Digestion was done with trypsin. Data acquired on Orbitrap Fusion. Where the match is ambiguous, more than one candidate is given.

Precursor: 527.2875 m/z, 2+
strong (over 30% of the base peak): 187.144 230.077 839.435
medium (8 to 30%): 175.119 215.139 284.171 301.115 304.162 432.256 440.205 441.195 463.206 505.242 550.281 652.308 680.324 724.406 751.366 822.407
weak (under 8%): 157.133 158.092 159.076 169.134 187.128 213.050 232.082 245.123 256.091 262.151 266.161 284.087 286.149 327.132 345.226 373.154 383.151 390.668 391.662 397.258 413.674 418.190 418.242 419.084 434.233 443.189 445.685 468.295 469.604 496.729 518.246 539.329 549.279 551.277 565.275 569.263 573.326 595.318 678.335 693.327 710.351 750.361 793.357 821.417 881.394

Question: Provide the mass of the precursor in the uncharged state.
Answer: Mass (neutral) 1052.560 Da, computed as (m/z − 1.00728) × 2.

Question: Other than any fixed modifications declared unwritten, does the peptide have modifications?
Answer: No modification to report.

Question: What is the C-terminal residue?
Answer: Lysine, symbol K.

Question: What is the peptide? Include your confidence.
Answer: TIDGGAAALHK (0.99)

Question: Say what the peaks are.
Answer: 187.144 (a2) | 215.139 (b2) | 266.161 (y2-H2O) | 284.171 (y2) | 397.258 (y3) | 468.295 (y4) | 539.329 (y5) | 724.406 (y8) | 822.407 (y9-NH3) | 839.435 (y9)
Probable co-eluting peptide: NDAVSMTASR/2 at m/z 526.25, with 175.119 (y1) | 230.077 (b2) | 262.151 (y2) | 301.115 (b3) | 434.233 (y4) | 565.275 (y5) | 652.308 (y6)